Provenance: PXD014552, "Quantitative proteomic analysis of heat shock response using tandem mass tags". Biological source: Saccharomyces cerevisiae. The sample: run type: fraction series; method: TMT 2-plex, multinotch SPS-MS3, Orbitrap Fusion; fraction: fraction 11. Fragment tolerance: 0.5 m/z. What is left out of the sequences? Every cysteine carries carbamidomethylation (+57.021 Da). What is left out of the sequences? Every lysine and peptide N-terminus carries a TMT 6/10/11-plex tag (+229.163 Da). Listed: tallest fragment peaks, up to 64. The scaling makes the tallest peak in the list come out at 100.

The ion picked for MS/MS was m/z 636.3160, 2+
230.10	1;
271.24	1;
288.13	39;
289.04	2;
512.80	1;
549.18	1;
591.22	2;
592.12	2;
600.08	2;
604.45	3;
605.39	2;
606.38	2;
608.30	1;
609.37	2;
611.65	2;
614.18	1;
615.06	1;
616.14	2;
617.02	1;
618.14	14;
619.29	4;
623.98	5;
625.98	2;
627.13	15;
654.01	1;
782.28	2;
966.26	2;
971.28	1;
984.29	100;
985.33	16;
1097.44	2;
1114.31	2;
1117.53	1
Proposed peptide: ACYSASDIR [98%]
Formula: C50[13C]4H87N14[15N]O18S
Error: -0.3 ppm
Explained intensity: 75%
Bond coverage: 3 of 8
Taxon: Saccharomyces cerevisiae
Measured neutral mass: 1270.617 Da
Stretches of unproven order: A1-A5, S6-D7
Fragment assignments: y2 at 288.13 | precursor-H2O++ at 627.13 | b5 at 782.28 | b7-H2O at 966.26 | b7 at 984.29 | b7 M+1 at 985.33 | b8 at 1097.44